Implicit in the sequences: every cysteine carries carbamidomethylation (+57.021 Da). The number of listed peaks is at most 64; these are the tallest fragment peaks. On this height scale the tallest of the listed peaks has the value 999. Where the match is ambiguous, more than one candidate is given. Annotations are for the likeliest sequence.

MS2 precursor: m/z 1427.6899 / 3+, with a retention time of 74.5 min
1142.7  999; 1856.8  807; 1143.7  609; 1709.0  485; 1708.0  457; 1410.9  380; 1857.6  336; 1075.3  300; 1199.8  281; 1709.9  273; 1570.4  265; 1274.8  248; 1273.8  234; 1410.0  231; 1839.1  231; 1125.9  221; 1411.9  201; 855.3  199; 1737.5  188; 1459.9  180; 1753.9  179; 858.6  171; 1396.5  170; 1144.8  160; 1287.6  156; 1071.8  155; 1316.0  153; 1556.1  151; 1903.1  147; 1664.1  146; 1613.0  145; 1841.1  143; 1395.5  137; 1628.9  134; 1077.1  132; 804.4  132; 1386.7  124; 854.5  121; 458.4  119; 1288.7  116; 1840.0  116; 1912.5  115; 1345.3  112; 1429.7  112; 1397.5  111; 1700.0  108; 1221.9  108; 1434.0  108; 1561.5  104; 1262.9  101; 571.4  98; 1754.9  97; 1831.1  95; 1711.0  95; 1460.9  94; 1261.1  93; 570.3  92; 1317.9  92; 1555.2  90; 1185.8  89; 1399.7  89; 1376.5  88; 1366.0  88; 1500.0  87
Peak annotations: y4 (458.4), y8 (804.4), y11 (1142.7), y12 (1273.8), y13 (1410.9), y16 (1708.0), y16(2+) (854.5), y17 (1839.1), y30(2+) (1613.0), y35(2+) (1856.8), y38(3+) (1345.3), b5 (570.3), b13 (1386.7), b14 (1500.0), b15 (1628.9), b16 (1700.0), b17 (1831.1), b29(2+) (1570.4), b36(2+) (1912.5), b29-H2O(2+) (1561.5), y20(2+) or y30(3+) (1075.3), b12 or b24(2+) (1287.6), y11 M+1 (1143.7), y13 M+1 (1411.9), y16 M+1 (1709.0), y17 M+1 (1840.0)
Peptide: FTSPHPAAFTDDVIEAMAETPN(deam)VMPSLHMPLQSGSDAVLR (confidence 70%)
Precursor neutral mass: 4280.048 Da

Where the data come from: Species: Cutibacterium granulosum DSM 20700. The proteins had been digested by trypsin. MS2 spectra: CID, acquired on Orbitrap Fusion Lumos. Fragment m/z values are accurate only to about 0.5.